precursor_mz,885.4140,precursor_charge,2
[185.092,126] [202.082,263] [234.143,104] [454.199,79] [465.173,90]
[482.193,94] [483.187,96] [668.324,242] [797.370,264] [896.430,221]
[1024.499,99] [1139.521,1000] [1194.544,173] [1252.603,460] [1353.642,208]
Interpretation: SNNTTIDQVESM[Dioxidation]ALSK [good, 85%] / none of these [speculative, 15%]
Modified residues: dioxidation on M12 | Mass error: -0.8 ppm | Explained intensity: 81% | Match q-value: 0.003 | Protein: Polysaccharide export protein (Fjoh_0353, A5FN31) | Residues the ladder does not order: S1-N2, N3-T4, S11-L14, S15-K16
Annotation: y_2 at 234.143, y_6 at 668.324, y_7 at 797.370, y_8 at 896.430, y_9 at 1024.499, y_10 at 1139.521, y_11 at 1252.603, y_12 at 1353.642, b_2 at 202.082

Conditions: Material from Flavobacterium johnsoniae was analysed. Recorded for this sample: strain: CJ1827 (streptomycin-resistant derivative of ATCC 17061); material: cell lysate; medium: Casitone Yeast Extract (CYE); extract: anti-GFP co-immunoprecipitation after DSSO cross-linking. Enzyme: trypsin. MS/MS acquired on Q Exactive Plus. Processing: isotope clusters collapsed and converted to charge 1; other peaks left as measured.